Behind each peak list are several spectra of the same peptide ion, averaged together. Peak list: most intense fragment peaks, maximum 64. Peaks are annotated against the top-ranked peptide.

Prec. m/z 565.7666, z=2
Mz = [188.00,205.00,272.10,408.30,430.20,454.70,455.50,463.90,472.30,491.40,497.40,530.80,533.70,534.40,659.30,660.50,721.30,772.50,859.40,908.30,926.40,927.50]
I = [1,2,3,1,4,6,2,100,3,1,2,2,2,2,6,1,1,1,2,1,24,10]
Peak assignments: 272.10 = y2, 430.20 = y4, 659.30 = y6, 926.40 = y9, 463.90 = y9(2+), 205.00 = b2, 472.30 = b5, 454.70 = y9-H2O(2+), 927.50 = y9+i
Candidate sequences: {"GM[+15.9949]PGLNDGTPR": "confident, 99%"}
PTMs: oxidation on M2
Theoretical neutral mass: 1129.5186 Da
Intensity explained: 89%
From protein: Ubiquitin-activating enzyme E1 1 (ptr3, O94609)
Position in protein: 217-227
Order taken from the database: G1-M2, P3-L5, N6-D7, G8-T9, P10-R11

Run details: The material is from Schizosaccharomyces pombe. For these spectra the fragmentation method was CID. Fragment m/z values are accurate only to about 0.5.